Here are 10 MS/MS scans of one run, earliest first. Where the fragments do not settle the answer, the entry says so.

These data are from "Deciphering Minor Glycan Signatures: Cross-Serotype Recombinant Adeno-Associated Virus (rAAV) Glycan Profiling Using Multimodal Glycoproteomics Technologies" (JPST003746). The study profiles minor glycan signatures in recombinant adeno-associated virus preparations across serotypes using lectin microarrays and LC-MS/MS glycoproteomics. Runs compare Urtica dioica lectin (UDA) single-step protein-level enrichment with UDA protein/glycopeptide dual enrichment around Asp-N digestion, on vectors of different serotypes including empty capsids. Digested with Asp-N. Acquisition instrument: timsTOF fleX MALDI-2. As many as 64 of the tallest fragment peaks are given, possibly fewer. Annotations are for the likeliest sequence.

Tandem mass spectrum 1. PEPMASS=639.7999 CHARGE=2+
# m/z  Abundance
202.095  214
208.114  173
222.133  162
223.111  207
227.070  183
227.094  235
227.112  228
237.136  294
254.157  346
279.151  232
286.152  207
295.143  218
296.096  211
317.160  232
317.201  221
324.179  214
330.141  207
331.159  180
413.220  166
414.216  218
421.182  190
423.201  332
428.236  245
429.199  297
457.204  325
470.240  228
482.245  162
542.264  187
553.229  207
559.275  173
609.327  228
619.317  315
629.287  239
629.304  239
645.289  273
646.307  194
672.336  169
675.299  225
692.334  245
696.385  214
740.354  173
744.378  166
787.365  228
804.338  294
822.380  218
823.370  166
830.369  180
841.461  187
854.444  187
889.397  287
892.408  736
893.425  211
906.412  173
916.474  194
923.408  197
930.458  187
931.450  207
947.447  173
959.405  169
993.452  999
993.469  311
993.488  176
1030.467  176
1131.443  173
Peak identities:
y6 692.33
y8 +AE 892.41
y9 +T 993.45
b9 931.45
y3-18 330.14
y6-17 675.30
y7-17 804.34
Possible peptides: {"DGLTAERTSQNS": 0.90}
Modified residues: none
Calculated mass: 1277.5848 Da
Error: +0.4 ppm

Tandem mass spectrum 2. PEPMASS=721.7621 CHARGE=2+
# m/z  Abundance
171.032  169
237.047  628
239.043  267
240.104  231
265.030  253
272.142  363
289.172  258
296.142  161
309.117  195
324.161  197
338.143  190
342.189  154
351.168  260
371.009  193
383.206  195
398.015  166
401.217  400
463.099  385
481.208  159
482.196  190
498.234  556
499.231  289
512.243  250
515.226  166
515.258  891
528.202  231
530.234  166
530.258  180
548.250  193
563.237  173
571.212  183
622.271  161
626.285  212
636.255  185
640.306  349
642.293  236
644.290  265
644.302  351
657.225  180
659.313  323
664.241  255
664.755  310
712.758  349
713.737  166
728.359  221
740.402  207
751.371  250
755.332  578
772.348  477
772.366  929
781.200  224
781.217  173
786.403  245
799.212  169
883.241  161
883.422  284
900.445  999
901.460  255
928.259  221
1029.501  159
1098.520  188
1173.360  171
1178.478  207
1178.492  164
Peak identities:
y4 515.26
y5 +E 644.30
y6 +Q 772.37
y7 +K 900.45
y8 +E 1029.50
y9 +C[+45.9877] 1178.49
y10^2+ +C[+45.9877] 664.24
b2 +DC[+45.9877] 265.03
b6 799.21
b7 +E 928.26
y4-17 498.23
y5-18 626.29
y6-17 755.33
y7-17 883.42
b6-18 781.22
precursor-18^2+ 712.76
internal-PER 383.21
internal-EPER 512.24
Possible peptides: {"DC[+45.9877]C[+45.9877]EKQEPERN": 0.90}

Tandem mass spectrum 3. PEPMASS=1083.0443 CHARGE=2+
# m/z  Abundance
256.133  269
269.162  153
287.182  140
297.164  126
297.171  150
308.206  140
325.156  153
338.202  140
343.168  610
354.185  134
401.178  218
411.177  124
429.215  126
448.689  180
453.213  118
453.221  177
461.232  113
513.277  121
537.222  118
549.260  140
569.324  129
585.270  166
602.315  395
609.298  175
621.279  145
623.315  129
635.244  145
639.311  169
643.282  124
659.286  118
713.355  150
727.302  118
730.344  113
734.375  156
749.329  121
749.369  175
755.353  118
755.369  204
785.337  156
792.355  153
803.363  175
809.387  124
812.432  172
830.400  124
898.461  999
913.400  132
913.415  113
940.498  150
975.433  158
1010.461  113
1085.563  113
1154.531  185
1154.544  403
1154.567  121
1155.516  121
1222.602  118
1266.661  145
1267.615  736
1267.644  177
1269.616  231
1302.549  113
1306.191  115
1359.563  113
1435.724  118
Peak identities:
y7 602.32
y10 +PAQ 898.46
b9 785.34
b10 +Q 913.40
b12 +LQ 1154.54
b13 +I 1267.62
b15 +PA 1435.72
internal-GSQQ 401.18
Possible peptides: {"AEAGPSGSQQLQIPAQPASSLGA": 0.90}
Modified residues: none
Calculated mass: 2164.0760 Da
Error: -0.9 ppm

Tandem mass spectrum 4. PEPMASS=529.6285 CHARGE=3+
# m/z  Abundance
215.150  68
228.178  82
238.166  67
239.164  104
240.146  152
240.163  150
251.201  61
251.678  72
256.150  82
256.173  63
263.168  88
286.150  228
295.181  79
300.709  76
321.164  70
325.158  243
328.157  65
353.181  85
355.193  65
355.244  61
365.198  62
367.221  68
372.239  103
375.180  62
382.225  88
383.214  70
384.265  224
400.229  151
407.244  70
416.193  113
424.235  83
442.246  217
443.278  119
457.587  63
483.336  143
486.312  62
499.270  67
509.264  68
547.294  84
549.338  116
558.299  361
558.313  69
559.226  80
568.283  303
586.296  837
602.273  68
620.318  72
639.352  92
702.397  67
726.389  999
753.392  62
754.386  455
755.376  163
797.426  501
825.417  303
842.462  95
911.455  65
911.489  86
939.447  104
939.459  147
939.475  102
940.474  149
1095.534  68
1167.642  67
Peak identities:
y5 549.34
b4 442.25
b5 +G 499.27
b6 +S 586.30
b8 +PA 754.39
b9 +A 825.42
b10 +N 939.46
b12 +VG 1095.53
b4-18 424.24
b6-18 568.28
b15-18^2+ 702.40
a6 558.30
a8 726.39
a9 797.43
internal-VRGS 400.23
Possible peptides: {"DAVRGSPAANVGVKVF": 0.99}
Modified residues: none
Calculated mass: 1585.8576 Da
Error: +3.8 ppm

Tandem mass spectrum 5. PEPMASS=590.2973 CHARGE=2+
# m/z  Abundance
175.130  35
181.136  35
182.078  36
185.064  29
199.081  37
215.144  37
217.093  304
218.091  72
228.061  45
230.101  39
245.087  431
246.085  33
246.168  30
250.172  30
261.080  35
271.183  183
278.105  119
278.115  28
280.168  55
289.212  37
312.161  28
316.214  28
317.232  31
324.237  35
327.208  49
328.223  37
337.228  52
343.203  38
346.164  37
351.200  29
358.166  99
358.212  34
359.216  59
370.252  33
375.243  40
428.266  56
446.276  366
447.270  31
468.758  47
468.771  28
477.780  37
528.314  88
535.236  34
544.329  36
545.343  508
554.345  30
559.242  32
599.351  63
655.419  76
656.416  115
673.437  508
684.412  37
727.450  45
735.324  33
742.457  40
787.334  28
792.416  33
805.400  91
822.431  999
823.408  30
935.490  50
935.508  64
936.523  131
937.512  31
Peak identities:
y4 446.28
y5 +V 545.34
y6 +K 673.44
y7 +C[+45.9877] 822.43
y8 +L 935.51
b3 +DEL 358.17
y3-17 358.21
y4-18 428.27
y5-17 528.31
y6-18 655.42
y6-17 656.42
y7-17 805.40
b7-18 787.33
Possible peptides: {"DELC[+45.9877]KVASLR": 0.90}

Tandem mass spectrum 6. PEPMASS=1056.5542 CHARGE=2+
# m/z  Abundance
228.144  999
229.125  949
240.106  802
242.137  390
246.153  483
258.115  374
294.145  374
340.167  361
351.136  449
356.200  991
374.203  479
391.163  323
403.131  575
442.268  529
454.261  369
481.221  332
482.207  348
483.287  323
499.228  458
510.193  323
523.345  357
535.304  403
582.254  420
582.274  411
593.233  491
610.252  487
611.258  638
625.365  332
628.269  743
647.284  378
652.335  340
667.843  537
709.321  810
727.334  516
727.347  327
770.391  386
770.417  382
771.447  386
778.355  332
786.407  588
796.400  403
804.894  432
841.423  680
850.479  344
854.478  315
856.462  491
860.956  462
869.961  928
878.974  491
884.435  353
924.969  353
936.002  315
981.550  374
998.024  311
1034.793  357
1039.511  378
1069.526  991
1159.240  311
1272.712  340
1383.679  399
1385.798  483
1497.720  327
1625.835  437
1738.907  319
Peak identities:
y3 +QQV 374.20
y10 1272.71
y11 +L 1385.80
b5 628.27
b6 +V 727.33
b9 +LQT 1069.53
b11 +KW 1383.68
b13 +EL 1625.84
b14 +L 1738.91
b14^2+ 869.96
b16^2+ +QQ 998.02
b4-18 482.21
b5-18 610.25
b6-18 709.32
b13-17^2+ 804.89
b14-18^2+ 860.96
b15-18^2+ 924.97
internal-VLQT 442.27
internal-QQNQ 499.23
Possible peptides: {"EQQNQVLQTKWELLQQV": 0.99}
Modified residues: none
Calculated mass: 2111.1011 Da
Error: -3.4 ppm

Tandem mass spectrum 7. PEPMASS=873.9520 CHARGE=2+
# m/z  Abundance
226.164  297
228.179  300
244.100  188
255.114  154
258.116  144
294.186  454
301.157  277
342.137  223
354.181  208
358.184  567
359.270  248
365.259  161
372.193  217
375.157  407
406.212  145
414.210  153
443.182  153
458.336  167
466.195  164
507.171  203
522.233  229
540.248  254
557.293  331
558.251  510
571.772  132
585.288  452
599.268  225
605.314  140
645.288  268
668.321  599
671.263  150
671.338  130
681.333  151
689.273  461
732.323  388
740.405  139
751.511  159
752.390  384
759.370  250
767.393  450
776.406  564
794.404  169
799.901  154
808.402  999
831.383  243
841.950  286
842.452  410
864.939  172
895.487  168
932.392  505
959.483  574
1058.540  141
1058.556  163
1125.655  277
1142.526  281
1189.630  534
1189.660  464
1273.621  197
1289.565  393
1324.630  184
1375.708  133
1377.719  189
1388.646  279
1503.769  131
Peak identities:
y3 +KVL 359.27
y4 +V 458.34
y10 1189.66
y12 +GE 1375.71
y14 +GA 1503.77
y14^2+ 752.39
b5 372.19
b7 +GE 558.25
b10 +PKC[+45.9877] 932.39
b12 +PL 1142.53
b12^2+ 571.77
b13 +M[+15.9949] 1289.57
b13^2+ 645.29
b14 +V 1388.65
b16^2+ +KV 808.40
y7-64 751.51
y10-64 1125.66
b5-18 354.18
b7-18 540.25
b14-64 1324.63
b16-17^2+ 799.90
precursor-64^2+ 841.95
precursor-18^2+ 864.94
internal-PKC[+45.9877]PL 585.29
internal-PKC[+45.9877]PLM[+15.9949] 732.32
precursor-64^2+ 13C 842.45
Possible peptides: {"GSVGAGEPKC[+45.9877]PLM[+15.9949]VKVL": 0.90}

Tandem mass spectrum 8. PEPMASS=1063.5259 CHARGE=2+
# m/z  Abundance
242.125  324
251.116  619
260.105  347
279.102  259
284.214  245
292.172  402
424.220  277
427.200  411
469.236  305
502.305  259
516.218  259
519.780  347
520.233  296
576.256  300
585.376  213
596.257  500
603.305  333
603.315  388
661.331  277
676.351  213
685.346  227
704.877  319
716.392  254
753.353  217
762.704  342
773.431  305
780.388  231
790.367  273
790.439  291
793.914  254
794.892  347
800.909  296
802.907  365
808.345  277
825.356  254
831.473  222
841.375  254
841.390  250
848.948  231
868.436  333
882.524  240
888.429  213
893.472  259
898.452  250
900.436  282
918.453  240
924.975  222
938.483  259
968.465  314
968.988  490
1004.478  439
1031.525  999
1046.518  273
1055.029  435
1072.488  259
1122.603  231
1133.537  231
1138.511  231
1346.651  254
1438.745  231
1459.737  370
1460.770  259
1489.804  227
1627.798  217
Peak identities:
y7 790.37
y12 1346.65
y13 +I 1459.74
b2 +DY 279.10
b6 780.39
b7 +L 893.47
b16^2+ 968.47
b6-64 716.39
precursor-64^2+ 1031.53
precursor-17^2+ 1055.03
Possible peptides: {"DYLM(ox)KILTERGYSFTTTA": 0.55, "another sequence or form": 0.45}

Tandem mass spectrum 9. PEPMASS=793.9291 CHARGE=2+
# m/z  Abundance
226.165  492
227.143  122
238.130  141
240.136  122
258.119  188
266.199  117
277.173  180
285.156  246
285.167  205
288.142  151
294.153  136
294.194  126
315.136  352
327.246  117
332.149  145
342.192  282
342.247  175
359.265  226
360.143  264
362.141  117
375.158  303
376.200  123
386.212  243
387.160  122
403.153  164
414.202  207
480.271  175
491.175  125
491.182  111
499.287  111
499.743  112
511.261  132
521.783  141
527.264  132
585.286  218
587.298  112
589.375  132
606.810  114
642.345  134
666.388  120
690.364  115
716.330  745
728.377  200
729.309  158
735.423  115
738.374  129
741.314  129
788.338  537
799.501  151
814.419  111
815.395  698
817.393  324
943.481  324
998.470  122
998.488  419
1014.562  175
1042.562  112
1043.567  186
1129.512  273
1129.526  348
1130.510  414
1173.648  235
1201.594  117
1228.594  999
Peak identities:
y3 +KVL 359.27
y5 +MV 589.38
y7 +PL 799.50
y10 +PKC[+45.9877] 1173.65
b4 285.16
b5 +E 414.20
b6 +P 511.26
b8 +KC[+45.9877] 788.34
b10 +PL 998.49
b10^2+ 499.74
b11 +M 1129.53
b12 +V 1228.59
b14^2+ +KV 728.38
internal-C[+45.9877]PL 360.14
internal-C[+45.9877]PLM 491.18
internal-PKC[+45.9877]PL 585.29
internal-PKC[+45.9877]PLM 716.33
Possible peptides: {"VGAGEPKC[+45.9877]PLMVKVL": 0.90}

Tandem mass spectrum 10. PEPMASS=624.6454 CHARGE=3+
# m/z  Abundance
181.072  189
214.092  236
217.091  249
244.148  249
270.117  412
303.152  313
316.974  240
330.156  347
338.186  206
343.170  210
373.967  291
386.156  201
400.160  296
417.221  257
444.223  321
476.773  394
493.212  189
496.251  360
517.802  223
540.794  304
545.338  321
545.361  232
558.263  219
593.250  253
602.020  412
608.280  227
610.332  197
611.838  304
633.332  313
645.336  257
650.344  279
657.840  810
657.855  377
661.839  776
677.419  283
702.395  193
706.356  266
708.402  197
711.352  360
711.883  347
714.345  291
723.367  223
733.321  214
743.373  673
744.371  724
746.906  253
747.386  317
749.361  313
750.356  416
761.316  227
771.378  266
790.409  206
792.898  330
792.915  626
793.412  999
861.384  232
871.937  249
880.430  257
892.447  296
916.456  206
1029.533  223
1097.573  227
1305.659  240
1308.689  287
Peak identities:
y2 +RY 338.19
y4 +TG 496.25
y6 +VL 708.40
y11^2+ 657.84
y13^2+ +GN 743.37
y14^2+ +V 792.92
y16^2+ +SA 871.94
b6 558.26
y9-17 1097.57
y12-17^2+ 706.36
y14^2+ 13C 793.41
Possible peptides: {"ESAVGNAESRYVLTGRY": 0.90}
Modified residues: none
Calculated mass: 1870.9173 Da
Error: -1.6 ppm